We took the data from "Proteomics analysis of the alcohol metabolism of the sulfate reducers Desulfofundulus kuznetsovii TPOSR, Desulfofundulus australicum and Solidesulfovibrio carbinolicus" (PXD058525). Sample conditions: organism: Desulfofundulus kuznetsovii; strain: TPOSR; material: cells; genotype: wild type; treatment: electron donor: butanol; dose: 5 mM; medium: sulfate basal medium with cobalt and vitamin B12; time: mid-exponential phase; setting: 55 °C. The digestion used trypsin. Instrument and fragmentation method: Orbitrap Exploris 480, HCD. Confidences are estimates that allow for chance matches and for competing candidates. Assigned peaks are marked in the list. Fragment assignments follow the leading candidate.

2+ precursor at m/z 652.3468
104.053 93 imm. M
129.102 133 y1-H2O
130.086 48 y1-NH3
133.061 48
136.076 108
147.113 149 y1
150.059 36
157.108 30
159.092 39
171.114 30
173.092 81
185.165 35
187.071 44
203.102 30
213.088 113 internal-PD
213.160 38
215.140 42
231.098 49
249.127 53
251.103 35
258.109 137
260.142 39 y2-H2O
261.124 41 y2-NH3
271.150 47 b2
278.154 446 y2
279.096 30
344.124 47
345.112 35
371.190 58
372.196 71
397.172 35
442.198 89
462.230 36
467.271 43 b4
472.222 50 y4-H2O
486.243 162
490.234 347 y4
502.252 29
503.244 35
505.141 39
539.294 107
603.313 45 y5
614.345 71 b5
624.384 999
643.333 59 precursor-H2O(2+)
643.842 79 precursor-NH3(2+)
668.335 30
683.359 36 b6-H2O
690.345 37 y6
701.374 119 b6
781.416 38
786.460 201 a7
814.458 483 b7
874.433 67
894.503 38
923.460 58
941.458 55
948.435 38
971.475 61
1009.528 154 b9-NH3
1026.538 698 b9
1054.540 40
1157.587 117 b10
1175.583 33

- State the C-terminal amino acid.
  Lysine [K].

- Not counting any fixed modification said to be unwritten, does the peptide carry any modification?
  Negative.

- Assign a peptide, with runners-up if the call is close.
  RNPVFSLPDMK, very high, 99%

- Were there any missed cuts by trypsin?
  1 missed: after R1.

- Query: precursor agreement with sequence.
  The calculated m/z equals 652.3450; accordingly, the error equals +2.8 ppm.

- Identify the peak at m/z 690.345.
  m/z 690.345 is labelled y6, which refers to the last 6 residues (SLPDMK), charge 1+.

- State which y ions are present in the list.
  y1, y2, y4, y5 and y6.